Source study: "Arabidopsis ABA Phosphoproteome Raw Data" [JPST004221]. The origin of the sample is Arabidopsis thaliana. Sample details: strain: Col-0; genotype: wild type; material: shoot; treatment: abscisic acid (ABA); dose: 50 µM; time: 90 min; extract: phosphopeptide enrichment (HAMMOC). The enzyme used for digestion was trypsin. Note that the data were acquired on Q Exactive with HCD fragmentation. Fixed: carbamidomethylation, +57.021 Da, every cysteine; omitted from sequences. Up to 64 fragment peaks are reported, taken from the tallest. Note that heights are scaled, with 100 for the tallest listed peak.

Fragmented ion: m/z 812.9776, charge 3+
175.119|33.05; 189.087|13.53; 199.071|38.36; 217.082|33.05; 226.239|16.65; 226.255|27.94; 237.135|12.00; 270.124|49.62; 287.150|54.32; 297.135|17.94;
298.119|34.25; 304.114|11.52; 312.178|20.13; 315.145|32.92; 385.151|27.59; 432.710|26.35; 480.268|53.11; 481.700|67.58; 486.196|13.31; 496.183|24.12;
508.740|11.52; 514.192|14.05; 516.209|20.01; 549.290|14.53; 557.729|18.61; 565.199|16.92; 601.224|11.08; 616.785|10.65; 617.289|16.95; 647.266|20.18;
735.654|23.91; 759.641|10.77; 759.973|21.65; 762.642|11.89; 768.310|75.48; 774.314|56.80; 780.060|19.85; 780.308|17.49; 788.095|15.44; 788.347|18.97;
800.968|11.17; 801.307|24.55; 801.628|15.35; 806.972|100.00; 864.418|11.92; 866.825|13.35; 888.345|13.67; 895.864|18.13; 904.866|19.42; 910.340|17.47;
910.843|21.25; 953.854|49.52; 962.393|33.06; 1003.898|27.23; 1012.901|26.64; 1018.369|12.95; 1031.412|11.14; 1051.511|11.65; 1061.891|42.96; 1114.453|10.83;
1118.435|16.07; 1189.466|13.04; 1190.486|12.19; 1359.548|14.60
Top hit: QWSESSNSTEATS(+79.97)PAM(+15.99)S(+79.97)PAHR (0.99)
Modified residues: phosphorylation on S13, oxidation on M16 and phosphorylation on S17
Chemical formula: C92H143N29O43P2S
Error: +0.8 ppm
Cleavages seen: 11 of 20
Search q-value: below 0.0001
Observed mass: 2435.911 Da
Stretches of unproven order: Q1-W2, N7-T12, P14-M16, P18-A19
Fragment ions: 806.97 (prec-H2O^3+) | 481.70 (y8^2+) | 287.15 (a2) | 480.27 (y4) | 953.85 (y17^2+) | 1061.89 (y19^2+) | 199.07 (int(SE-H2O)) | 298.12 (b2-NH3) | 962.39 (y8) | 175.12 (y1) | 217.08 (int(SE)) | 315.15 (b2) | 385.15 (b3-NH3) | 1012.90 (y19-H3PO4^2+) | 432.71 (y8-H3PO4^2+) | 910.84 (y16^2+ M+1) | 647.27 (y5) | 312.18 (y2) | 516.21 (y9-H3PO4^2+) | 904.87 (y17-H3PO4^2+) | 297.14 (b2-H2O) | 910.34 (y16^2+) | 565.20 (y9^2+) | 1118.44 (b10-H2O) | 549.29 (y5-H3PO4) | 514.19 (b4-NH3) | 888.35 (b8-H2O) | 189.09 (int(ST)) | 866.83 (y15^2+) | 1189.47 (b11-H2O) | 1018.37 (y18^2+) | 864.42 (y8-H3PO4) | 304.11 (int(SES)) | 1031.41 (y9-H3PO4) | 601.22 (b5-NH3)